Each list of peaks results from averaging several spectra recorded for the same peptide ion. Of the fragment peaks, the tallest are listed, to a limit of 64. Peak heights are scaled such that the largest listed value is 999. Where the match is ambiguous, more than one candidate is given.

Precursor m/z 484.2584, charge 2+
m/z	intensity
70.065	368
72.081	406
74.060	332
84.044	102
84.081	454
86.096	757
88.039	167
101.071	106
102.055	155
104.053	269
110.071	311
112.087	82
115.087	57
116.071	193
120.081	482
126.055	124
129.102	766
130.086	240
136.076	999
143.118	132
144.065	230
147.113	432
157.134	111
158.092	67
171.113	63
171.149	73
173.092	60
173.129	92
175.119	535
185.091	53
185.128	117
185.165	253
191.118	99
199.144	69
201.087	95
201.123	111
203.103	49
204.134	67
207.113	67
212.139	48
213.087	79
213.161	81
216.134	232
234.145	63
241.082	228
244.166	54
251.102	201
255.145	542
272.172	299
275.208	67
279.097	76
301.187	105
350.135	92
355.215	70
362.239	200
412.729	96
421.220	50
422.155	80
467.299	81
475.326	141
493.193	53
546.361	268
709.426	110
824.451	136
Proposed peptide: (+42.01)-TDYAISKK, probability 0.99
Molecular formula: C43H70N10O15
Theoretical neutral mass: 966.5022 Da
Residues the ladder does not order: none
Assigned peaks: 74.06: imm(T); 84.08: imm(K-NH3); 86.10: imm(L/I); 88.04: imm(D); 116.07: a1; 129.10: y1-H2O; 130.09: y1-NH3; 136.08: imm(Y); 144.07: b1; 147.11: y1; 241.08: b2-H2O; 275.21: y2; 350.14: int(DYA); 355.22: y6(2+); 362.24: y3; 412.73: y7(2+); 422.16: b3; 475.33: y4; 493.19: b4; 546.36: y5; 709.43: y6; 824.45: y7

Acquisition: The sample was obtained from Escherichia coli. How were the ions fragmented? By HCD.